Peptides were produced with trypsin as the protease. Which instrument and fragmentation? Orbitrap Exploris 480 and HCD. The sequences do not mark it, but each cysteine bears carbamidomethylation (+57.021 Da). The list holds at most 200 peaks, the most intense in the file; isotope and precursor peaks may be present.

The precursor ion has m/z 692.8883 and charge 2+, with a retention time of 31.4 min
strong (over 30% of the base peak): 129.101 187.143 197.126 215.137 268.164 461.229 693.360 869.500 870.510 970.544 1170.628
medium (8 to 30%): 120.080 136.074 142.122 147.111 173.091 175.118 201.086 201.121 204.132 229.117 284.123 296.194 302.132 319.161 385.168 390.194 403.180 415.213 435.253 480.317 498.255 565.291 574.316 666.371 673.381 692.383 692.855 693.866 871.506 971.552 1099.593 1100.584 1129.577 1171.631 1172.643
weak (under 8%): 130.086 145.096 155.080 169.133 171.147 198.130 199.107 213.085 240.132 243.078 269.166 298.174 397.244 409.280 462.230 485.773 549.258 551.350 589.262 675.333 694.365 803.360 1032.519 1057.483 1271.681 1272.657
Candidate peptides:
* ITAETPVVIAADGK (confident)
Calculated mass: 1383.7609 Da; Bonds covered: 12 of 13; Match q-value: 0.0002; Precursor neutral mass: 1383.762 Da; Residues whose order the peaks leave open: P6-V7
Explained peaks:
147.11  y1
204.13  y2
319.16  y3
390.19  y4
461.23  y5
574.32  y6
673.38  y7
869.50  y9
435.25  y9^2+
970.54  y10
485.77  y10^2+
1099.59  y11
1170.63  y12
1271.68  y13
215.14  b2
415.21  b4
129.10  y1-H2O
130.09  y1-NH3
302.13  y3-NH3
197.13  b2-H2O
268.16  b3-H2O
498.26  b5-H2O
187.14  a2
145.10  TA-CO internal
155.08  TA-H2O internal
173.09  TA internal
199.11  TP internal
201.09  AE internal
296.19  PVV internal
298.17  TPV internal
403.18  TAET internal
480.32  PVVIA internal
551.35  PVVIAA internal
198.13  b2-H2O isotope
269.17  b3-H2O isotope
462.23  y5 isotope
870.51  y9 isotope
971.55  y10 isotope
1171.63  y12 isotope
1172.64  y12 2nd isotope